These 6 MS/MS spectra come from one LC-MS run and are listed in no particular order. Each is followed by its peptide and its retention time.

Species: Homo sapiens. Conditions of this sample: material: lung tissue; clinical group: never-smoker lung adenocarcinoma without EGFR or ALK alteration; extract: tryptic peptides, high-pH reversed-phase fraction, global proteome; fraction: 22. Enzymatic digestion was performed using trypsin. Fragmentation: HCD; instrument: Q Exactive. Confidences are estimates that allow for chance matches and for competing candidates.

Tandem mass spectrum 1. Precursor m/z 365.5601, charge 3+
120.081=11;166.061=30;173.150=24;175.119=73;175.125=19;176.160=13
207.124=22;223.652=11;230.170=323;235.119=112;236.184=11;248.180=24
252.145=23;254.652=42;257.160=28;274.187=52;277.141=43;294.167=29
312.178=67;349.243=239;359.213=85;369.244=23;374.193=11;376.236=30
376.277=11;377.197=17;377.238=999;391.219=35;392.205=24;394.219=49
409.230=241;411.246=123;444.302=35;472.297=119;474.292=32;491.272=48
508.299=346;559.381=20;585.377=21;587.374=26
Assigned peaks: 274.187 = y2, 411.246 = y3, 508.299 = y4, 254.652 = y4^2, 377.238 = b1, 474.292 = b2, 587.374 = b3, 257.160 = y2-NH3, 394.219 = y3-NH3, 491.272 = y4-NH3, 349.243 = a1, 559.381 = a3, 207.124 = int(PH-CO), 235.119 = int(PH), 294.167 = int(HR), 391.219 = int(PHR), 120.081 = immonium F, 230.170 = cleaved tag
Candidate sequences: {"(tmt)-FPLPHRV": "98%"}
RT: 118.6 min

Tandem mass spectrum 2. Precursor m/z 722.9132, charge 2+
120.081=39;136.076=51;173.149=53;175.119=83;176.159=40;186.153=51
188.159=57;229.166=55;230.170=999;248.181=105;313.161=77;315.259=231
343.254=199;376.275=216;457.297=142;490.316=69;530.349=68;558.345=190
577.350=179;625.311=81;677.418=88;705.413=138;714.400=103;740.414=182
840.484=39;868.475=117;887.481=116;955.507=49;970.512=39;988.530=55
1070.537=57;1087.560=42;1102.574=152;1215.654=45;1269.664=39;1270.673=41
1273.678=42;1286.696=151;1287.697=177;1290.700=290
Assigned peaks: 376.275 = y1, 490.316 = y2, 577.350 = y3, 740.414 = y4, 887.481 = y5, 988.530 = y6, 1102.574 = y7, 343.254 = b1, 457.297 = b2, 558.345 = b3, 705.413 = b4, 868.475 = b5, 955.507 = b6, 970.512 = y6-H2O, 315.259 = a1, 530.349 = a3, 677.418 = a4, 840.484 = a5, 714.400 = prec-NH3^2, 120.081 = immonium F, 136.076 = immonium Y, 230.170 = cleaved tag
Candidate sequences: {"(tmt)-INTFYSNK(tmt)": "99%"}
RT: 134.9 min

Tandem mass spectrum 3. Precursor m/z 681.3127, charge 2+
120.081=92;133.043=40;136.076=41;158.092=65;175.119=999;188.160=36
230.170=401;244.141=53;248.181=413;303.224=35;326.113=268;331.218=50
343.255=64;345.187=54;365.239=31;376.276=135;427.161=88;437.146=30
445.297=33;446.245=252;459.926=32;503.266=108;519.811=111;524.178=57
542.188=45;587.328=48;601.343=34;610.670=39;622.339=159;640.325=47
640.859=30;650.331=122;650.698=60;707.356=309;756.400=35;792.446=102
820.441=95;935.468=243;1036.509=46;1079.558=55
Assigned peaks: 175.119 = y1, 326.113 = y2, 427.161 = y3, 542.188 = y4, 331.218 = b1, 446.245 = b2, 503.266 = b3, 650.331 = b4, 707.356 = b5, 820.441 = b6, 935.468 = b7, 1036.509 = b8, 158.092 = y1-NH3, 524.178 = y4-H2O, 303.224 = a1, 622.339 = a4, 792.446 = a6, 120.081 = immonium F, 230.170 = cleaved tag
Candidate sequences: {"(tmt)-TDGFGIDTC(triox)R": "90%"}
RT: 144.0 min

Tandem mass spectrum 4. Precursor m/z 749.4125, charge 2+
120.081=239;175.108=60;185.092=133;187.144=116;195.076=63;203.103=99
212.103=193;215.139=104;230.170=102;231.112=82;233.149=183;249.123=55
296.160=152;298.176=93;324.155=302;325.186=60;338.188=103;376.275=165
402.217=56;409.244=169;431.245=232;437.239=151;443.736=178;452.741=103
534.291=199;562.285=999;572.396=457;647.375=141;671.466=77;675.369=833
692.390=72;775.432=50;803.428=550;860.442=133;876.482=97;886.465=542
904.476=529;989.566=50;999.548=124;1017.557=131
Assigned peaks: 233.149 = y2, 431.245 = b2, 562.285 = b3, 675.369 = b4, 803.428 = b5, 904.476 = b6, 1017.557 = b7, 215.139 = y2-H2O, 886.465 = b6-H2O, 999.548 = b7-H2O, 534.291 = a3, 647.375 = a4, 775.432 = a5, 876.482 = a6, 989.566 = a7, 175.108 = int(TT-CO), 185.092 = int(TT-H2O), 203.103 = int(TT), 231.112 = int(FT-H2O), 249.123 = int(FT), 120.081 = immonium F, 230.170 = cleaved tag
Candidate sequences: {"(tmt)-SNMIQTIFTTI": "99%"}
RT: 181.6 min

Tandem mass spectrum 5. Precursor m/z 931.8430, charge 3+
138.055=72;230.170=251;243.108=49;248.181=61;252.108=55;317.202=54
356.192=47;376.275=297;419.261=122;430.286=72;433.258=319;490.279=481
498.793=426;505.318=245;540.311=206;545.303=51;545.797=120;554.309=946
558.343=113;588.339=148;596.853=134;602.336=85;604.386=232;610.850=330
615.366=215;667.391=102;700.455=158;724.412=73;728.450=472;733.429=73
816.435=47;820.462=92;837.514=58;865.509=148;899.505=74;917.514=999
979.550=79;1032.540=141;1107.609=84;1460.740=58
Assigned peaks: 376.275 = y1, 505.318 = y2, 604.386 = y3, 733.429 = y4, 820.462 = y5, 917.514 = y6, 1032.540 = y7, 1460.740 = y11, 317.202 = b1, 430.286 = b2, 558.343 = b3, 615.366 = b4, 728.450 = b5, 865.509 = b6, 433.258 = b6^2, 979.550 = b7, 490.279 = b7^2, 1107.609 = b8, 554.309 = b8^2, 610.850 = b9^2, 667.391 = b10^2, 724.412 = b11^2, 899.505 = y6-H2O, 545.303 = b8-H2O^2, 545.797 = b8-NH3^2, 602.336 = b9-NH3^2, 816.435 = b13-NH3^2, 700.455 = a5, 837.514 = a6, 243.108 = int(NQ), 252.108 = int(HN), 356.192 = int(NQL), 230.170 = cleaved tag
Candidate sequences: {"(tmt)-SLQGLHNQLLNSNLDPSEVEK(tmt)": "99%"}
RT: 149.9 min

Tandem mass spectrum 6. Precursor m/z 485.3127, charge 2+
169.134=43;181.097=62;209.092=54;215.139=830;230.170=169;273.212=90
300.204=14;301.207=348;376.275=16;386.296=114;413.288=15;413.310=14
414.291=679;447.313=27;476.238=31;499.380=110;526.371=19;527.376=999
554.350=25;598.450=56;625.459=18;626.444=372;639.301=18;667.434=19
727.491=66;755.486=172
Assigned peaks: 215.139 = y2, 301.207 = b1, 414.291 = b2, 527.376 = b3, 626.444 = b4, 755.486 = b5, 273.212 = a1, 386.296 = a2, 499.380 = a3, 598.450 = a4, 727.491 = a5, 230.170 = cleaved tag
Candidate sequences: {"(tmt)-ALLVEPV": "95%"}
RT: 166.7 min